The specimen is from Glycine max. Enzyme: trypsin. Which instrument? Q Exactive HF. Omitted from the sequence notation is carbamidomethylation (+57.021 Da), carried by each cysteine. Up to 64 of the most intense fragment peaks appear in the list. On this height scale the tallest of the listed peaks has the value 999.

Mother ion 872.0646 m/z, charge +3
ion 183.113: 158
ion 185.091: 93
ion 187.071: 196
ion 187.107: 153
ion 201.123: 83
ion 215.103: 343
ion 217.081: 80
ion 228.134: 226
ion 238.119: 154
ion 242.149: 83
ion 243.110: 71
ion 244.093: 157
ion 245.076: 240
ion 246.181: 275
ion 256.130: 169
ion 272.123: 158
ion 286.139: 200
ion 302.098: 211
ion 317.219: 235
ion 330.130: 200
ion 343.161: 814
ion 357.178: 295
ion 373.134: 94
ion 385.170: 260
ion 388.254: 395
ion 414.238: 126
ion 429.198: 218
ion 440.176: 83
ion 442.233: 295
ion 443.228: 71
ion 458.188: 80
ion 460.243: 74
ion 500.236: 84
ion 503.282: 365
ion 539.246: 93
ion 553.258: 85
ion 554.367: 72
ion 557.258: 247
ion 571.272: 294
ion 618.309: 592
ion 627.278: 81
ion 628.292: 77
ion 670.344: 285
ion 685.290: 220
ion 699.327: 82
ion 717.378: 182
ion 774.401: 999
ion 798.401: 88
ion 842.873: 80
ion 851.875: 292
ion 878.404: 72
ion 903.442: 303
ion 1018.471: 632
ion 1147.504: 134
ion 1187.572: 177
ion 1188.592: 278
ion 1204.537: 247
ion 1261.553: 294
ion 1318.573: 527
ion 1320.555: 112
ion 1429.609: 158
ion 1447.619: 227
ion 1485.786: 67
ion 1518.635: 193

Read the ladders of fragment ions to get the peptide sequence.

The precursor sits at m/z 872.0646 with charge 3+, so the neutral mass is 2613.172 Da.

y ladder, starting at 19.018 for water plus a proton, read from the C-terminus:
y2 246.181: +227.163 = maybe K + V; order not shown
y3 317.219: +71.038 = A
y4 388.254: +71.035 = A
y5 503.282: +115.028 = D
y6 618.309: +115.027 = D
y7 717.378: +99.069 = V
y8 774.401: +57.023 = G
y9 903.442: +129.041 = E
y10 1018.471: +115.029 = D
y11 1147.504: +129.033 = E
y12 1204.537: +57.033 = G
y13 1261.553: +57.016 = G
y14 1318.573: +57.020 = G
y15 1447.619: +129.046 = E
Last y -> MH+ (whole peptide): 1166.56 = a stretch of undetermined residues

Beginning at a proton (1.007), read the b ions from the N-terminus:
b(n) 228.134: +227.127 = maybe A + R, or L/I + N, or Q + V; order not shown
b(n) 343.161: +115.027 = D
b(n) 442.233: +99.072 = V
b(n) 557.258: +115.025 = D
b(n) 670.344: +113.086 = L/I
b(n) 798.401: +128.057 = maybe Q, or A + G; order not shown

b 798.401 plus y 1447.619 differs from the neutral mass plus two protons by 369.17 = a stretch of undetermined residues

Reading, N- to C-terminus: {227.127}DVDL{128.057}{369.17}EGGGEDEGVDDAA{227.163} (unresolved stretches are given as masses). Each L may be isoleucine.

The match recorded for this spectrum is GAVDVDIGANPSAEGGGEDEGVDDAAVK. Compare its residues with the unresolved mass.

Gap 227.127 -> GAV (227.127)
Gap 128.057 -> GA (128.059)
Gap 369.17 -> NPSA (369.165)
Gap 227.163 -> VK (227.163)
The peptide's calculated mass is 2613.168 Da.

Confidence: 0.99
Assigned peaks: PS internal (185.091) | EG internal (187.071) | VD-CO internal (187.107) | VD internal (215.103) | ED-CO internal (217.081) | b3+ (228.134) | PSA-H2O internal (238.119) | IGA internal (242.149) | GAN internal (243.110) | EGG internal (244.093) | ED internal (245.076) | y2+ (246.181) | PSA internal (256.130) | GVD internal (272.123) | AVD internal (286.139) | GED internal (302.098) | y3+ (317.219) | DVD internal (330.130) | b4+ (343.161) | DIGA internal (357.178) | DDAA internal (373.134) | PSAE internal (385.170) | y4+ (388.254) | a5+ (414.238) | VDVD internal (429.198) | b5+ (442.233) | y5+ (503.282) | b6-H2O+ (539.246) | b6+ (557.258) | y6+ (618.309) | b7+ (670.344) | y7+ (717.378) | y8+ (774.401) | b9+ (798.401) | y18-H2O++ (842.873) | y18++ (851.875) | y9+ (903.442) | y10+ (1018.471) | y11+ (1147.504) | y12+ (1204.537) | y13+ (1261.553) | y14+ (1318.573) | y15-H2O+ (1429.609) | y15+ (1447.619)